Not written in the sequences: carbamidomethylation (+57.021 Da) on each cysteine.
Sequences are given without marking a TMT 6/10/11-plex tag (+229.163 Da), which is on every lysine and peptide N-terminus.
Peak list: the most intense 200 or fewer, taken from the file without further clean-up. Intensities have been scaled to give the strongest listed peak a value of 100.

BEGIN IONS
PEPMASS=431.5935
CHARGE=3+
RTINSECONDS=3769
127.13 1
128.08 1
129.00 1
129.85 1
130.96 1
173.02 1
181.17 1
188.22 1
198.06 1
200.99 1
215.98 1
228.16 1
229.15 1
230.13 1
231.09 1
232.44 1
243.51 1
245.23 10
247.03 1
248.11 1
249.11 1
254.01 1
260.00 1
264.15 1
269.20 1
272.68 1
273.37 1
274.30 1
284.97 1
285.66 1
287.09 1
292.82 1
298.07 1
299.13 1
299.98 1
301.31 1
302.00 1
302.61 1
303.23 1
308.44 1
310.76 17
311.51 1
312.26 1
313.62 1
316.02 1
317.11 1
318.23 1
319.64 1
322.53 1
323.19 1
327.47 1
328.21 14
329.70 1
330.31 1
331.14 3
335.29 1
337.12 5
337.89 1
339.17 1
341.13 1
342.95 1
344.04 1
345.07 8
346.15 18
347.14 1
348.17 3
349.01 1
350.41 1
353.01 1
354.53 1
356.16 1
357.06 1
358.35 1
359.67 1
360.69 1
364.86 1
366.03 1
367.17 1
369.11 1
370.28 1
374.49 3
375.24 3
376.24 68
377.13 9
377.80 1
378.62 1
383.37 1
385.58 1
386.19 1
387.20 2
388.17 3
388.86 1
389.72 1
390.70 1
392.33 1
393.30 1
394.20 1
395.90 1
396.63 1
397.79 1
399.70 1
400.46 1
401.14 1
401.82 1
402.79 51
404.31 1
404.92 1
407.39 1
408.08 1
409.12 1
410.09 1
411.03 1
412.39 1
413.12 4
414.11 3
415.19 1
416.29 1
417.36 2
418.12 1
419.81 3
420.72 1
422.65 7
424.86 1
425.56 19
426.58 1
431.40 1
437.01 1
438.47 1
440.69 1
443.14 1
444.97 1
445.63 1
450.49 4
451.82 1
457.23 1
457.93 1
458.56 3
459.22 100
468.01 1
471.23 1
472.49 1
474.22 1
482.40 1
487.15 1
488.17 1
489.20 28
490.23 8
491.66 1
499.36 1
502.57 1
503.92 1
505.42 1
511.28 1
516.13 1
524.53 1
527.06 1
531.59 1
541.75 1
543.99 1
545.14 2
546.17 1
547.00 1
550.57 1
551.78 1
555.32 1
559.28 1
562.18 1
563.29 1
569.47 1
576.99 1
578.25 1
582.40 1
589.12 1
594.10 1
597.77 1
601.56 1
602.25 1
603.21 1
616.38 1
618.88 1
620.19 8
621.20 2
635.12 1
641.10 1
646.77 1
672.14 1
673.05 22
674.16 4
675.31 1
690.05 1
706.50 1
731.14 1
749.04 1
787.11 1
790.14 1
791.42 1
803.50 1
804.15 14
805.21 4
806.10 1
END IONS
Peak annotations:
245.23  y2²⁺
310.76  y3²⁺
328.21  b4-H2O²⁺
337.12  b4²⁺
345.07  b1
374.49  y4²⁺
376.24  y1
377.13  y1 iso1
402.79  b5²⁺
425.56  prec-H2O³⁺
459.22  b6²⁺
489.20  y2
490.23  y2 iso1
620.19  y3
621.20  y3 iso1
673.05  b4
674.16  b4 iso1
804.15  b5
805.21  b5 iso1
ID: DLSQMLK
How sure: 95%
Matched intensity: 74%; Bonds covered: 5 of 6; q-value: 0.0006; Measured neutral mass: 1291.759 Da; Stretches of unproven order: L2-S3

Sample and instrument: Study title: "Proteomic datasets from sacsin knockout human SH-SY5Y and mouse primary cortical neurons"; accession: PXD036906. Source species: Mus musculus. Peptides were produced with trypsin as the protease. Which fragmentation method? CID. Expect fragment mass errors of up to 0.5 m/z.